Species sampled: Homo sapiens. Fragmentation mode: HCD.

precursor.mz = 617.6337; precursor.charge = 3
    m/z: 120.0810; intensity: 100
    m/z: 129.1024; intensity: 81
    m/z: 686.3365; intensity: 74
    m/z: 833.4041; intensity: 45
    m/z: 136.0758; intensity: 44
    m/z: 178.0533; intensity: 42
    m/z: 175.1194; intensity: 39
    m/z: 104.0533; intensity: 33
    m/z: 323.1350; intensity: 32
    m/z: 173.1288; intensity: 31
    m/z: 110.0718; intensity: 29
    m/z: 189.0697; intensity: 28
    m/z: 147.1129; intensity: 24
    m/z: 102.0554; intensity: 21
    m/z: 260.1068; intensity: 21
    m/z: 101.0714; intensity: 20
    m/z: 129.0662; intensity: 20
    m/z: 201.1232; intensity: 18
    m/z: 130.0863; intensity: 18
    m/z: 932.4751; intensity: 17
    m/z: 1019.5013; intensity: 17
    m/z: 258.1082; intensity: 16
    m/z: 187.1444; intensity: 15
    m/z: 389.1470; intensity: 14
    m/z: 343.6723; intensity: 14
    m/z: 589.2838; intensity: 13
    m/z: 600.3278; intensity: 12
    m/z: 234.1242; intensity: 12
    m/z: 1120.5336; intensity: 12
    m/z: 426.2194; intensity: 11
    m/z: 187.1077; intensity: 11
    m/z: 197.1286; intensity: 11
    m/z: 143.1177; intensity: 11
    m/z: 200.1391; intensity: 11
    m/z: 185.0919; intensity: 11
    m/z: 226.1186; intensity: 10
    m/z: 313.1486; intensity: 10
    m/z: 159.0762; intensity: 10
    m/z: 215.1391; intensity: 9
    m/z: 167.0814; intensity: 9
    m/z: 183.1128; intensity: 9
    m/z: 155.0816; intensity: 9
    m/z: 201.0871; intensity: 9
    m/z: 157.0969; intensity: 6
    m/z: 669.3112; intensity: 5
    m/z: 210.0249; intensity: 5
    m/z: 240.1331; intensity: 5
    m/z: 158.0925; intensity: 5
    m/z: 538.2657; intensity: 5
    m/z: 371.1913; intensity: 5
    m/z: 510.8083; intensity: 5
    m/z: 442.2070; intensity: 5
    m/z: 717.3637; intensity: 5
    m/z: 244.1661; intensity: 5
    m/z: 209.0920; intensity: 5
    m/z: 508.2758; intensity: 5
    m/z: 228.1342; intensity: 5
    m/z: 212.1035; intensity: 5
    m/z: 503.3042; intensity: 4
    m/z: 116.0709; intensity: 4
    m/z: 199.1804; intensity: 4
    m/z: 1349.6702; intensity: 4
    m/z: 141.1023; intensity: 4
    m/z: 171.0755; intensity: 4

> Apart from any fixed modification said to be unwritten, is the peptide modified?
Nope.

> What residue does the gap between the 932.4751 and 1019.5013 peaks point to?
With a residue mass of 87.0320, serine (S) matches the gap of 87.0262.

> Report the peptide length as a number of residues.
17 residues long.

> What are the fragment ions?
m/z 101.0714: int(GA-CO)
m/z 102.0554: immonium E
m/z 104.0533: immonium M
m/z 110.0718: immonium H
m/z 120.0810: immonium F
m/z 129.0662: int(GA)
m/z 136.0758: immonium Y
m/z 158.0925: y1-NH3
m/z 175.1194: y1
m/z 187.1077: int(SV)
m/z 189.0697: b2
m/z 201.0871: int(AE)
m/z 258.1082: int(GAE)
m/z 260.1068: b3
m/z 343.6723: y5^2
m/z 371.1913: int(GAEI)
m/z 389.1470: b4
m/z 426.2194: y3
m/z 589.2838: y4
m/z 669.3112: y5-NH3
m/z 686.3365: y5
m/z 833.4041: y6
m/z 932.4751: y7
m/z 1019.5013: y8
m/z 1120.5336: y9
m/z 1349.6702: y12

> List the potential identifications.
MGAEIGATTSVFPYNHR 99%

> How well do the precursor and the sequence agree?
m/z calculated: 617.6333. Resulting error: +0.6 ppm.

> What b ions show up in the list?
b2, b3 and b4.

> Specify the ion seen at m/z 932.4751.
m/z 932.4751 is assigned as y7, that is, the last 7 residues (VFPYNHR), charge 1+.